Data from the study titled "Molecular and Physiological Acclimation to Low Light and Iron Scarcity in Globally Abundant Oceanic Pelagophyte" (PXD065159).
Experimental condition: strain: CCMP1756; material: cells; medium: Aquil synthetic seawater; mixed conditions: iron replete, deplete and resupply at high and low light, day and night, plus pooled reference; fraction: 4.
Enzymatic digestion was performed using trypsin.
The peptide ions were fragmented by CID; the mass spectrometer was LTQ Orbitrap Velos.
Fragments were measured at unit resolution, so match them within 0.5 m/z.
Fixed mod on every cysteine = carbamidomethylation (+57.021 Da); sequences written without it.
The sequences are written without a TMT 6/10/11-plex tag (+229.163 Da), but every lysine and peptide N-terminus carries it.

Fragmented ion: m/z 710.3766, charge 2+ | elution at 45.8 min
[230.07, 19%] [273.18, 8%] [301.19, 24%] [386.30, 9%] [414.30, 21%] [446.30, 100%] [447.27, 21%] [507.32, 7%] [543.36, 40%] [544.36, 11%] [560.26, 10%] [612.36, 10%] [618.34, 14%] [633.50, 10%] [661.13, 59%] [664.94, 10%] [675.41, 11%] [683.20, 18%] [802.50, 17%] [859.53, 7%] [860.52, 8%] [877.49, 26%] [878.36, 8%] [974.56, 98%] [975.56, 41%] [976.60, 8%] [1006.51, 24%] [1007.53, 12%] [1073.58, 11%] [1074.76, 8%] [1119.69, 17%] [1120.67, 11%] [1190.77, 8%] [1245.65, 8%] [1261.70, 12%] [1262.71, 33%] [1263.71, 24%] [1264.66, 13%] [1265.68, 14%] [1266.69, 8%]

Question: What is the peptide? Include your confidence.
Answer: {"AIECVGDVTAR": "99%"}

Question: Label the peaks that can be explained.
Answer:
ion	m/z
y4	446.30
y6	618.34
y8	877.49
y9	1006.51
y10	1119.69
y10^2+	560.26
b1	301.19
b2	414.30
b3	543.36
b5	802.50
b6	859.53
b7	974.56
b8	1073.58
b10	1245.65
y8-NH3	860.52
a1	273.18
a2	386.30
a4	675.41
y4 13C	447.27
b3 13C	544.36
y8 13C	878.36
b7 13C	975.56
y9 13C	1007.53
b8 13C	1074.76
y10 13C	1120.67

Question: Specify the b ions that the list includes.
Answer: b1, b2, b3, b5, b6, b7, b8 and b10.

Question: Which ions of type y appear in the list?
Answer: y4, y6, y8, y9 and y10.